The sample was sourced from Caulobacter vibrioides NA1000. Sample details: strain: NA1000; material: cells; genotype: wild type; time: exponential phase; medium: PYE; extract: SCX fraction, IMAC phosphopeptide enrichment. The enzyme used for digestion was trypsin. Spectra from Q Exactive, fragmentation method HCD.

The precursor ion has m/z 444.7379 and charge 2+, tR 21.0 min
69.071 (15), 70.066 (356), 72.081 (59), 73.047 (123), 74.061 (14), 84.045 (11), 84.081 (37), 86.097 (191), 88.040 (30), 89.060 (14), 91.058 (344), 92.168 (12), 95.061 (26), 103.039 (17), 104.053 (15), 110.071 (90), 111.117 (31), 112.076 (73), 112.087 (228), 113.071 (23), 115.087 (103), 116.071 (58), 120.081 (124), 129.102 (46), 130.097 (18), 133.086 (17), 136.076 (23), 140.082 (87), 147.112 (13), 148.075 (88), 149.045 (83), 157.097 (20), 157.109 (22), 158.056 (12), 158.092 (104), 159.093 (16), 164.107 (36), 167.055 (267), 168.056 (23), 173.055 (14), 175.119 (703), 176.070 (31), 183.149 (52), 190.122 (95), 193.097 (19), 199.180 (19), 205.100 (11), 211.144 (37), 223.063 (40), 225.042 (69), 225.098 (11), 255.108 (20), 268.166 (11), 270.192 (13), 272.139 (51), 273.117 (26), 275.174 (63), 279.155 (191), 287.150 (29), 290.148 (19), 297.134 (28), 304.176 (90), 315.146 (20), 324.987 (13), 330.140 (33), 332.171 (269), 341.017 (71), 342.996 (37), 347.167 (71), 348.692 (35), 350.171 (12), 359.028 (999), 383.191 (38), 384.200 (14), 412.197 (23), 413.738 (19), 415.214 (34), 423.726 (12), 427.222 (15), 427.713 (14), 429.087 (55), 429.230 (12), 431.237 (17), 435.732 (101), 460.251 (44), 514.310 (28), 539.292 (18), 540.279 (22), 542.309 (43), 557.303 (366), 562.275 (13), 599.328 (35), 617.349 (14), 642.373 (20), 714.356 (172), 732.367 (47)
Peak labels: 175.119 y1+ +R | 290.148 y2+ +D | 347.167 y3+ +G | 460.251 y4+ +L | 557.303 y5+ +P | 279.155 y5++ | 176.070 b1+ +[+27.9949]-F | 332.171 b2+ +R | 542.309 b4+ +PL | 599.328 b5+ +G | 714.356 b6+ +D | 157.109 y1-H2O+ | 158.092 y1-NH3+ | 273.117 y2-NH3+ | 330.140 y3-NH3+ | 539.292 y5-H2O+ | 540.279 y5-NH3+ | 348.692 y6-NH3++ | 315.146 b2-NH3+ | 412.197 b3-NH3+ | 148.075 a1+ | 304.176 a2+ | 514.310 a4+ | 435.732 prec-H2O++ | 173.055 int. GD | 183.149 int. PL-CO | 211.144 int. PL | 268.166 int. PLG | 383.191 int. PLGD | 70.066 P immonium | 86.097 L/I immonium | 88.040 D immonium | 112.087 R-NH3 immonium | 120.081 F immonium | 159.093 y1-NH3+ iso1
Assignment: [+27.9949]-FRPLGDR
ID confidence: probable, 85%
Mass error: -0.1 ppm
Intensity explained: 50%
Bond coverage: 6 of 6
Organism: Caulobacter vibrioides
Precursor neutral mass: 887.461 Da
Order taken from the database: none